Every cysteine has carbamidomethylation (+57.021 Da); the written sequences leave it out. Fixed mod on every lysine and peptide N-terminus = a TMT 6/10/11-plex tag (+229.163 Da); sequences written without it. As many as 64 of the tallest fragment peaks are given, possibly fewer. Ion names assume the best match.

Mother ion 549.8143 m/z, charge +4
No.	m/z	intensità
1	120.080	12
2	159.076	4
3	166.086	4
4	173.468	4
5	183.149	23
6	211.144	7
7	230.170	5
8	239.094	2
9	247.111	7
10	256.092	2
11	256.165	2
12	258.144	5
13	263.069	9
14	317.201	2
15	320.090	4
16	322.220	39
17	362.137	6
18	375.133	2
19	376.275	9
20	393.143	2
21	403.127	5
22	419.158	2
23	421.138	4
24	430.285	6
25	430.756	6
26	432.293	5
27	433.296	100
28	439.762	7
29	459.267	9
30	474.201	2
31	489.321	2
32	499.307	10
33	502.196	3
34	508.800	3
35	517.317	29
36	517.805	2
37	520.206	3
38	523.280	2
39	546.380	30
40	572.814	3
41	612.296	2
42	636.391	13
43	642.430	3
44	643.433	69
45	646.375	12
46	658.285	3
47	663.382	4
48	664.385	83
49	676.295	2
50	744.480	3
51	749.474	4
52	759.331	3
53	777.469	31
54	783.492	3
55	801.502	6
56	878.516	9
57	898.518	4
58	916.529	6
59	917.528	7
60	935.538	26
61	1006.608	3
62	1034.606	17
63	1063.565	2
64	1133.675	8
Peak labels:
- 376.275: y1
- 433.296: y2
- 546.380: y3
- 643.433: y4
- 322.220: y4 2+
- 744.480: y5
- 801.502: y6
- 916.529: y7
- 1063.565: y8
- 317.201: b1
- 430.285: b2
- 517.317: b3
- 664.385: b4
- 777.469: b5
- 878.516: b6
- 935.538: b7
- 1034.606: b8
- 1133.675: b9
- 783.492: y6-H2O
- 898.518: y7-H2O
- 523.280: y8-H2O 2+
- 572.814: y9-H2O 2+
- 499.307: b3-H2O
- 646.375: b4-H2O
- 917.528: b7-H2O
- 489.321: a3
- 636.391: a4
- 749.474: a5
- 1006.608: a8
- 159.076: internal TG
- 183.149: internal PI-CO
- 211.144: internal PI
- 247.111: internal VM[+15.9949]
- 256.165: internal GVV
- 258.144: internal TGV
- 263.069: internal M[+15.9949]D
- 320.090: internal M[+15.9949]DG
- 362.137: internal VM[+15.9949]D
- 419.158: internal VM[+15.9949]DG
- 421.138: internal M[+15.9949]DGT
- 120.080: Imm-F
- 230.170: cleaved tag
Leading candidate: SLSFITGVVM[+15.9949]DGTPIGK (confidence 0.99)
Formula: C93[13C]8H168N20[15N]2O29S
Error: +0.2 ppm
Share of listed intensity explained: 89%
Order taken from the database: none

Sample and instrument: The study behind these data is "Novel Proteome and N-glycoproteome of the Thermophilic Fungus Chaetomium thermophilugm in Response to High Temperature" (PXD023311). Organism of origin: Thermochaetoides thermophila. Conditions of this sample: strain: CGMCC 3.17990; material: mycelium; medium: CCM medium; time: 3 days growth; temperature: 30, 50 and 55 °C mixed in one TMT set; fraction: 2. Digestion protease: trypsin. The spectra come from Q Exactive Plus, and fragmentation was by HCD.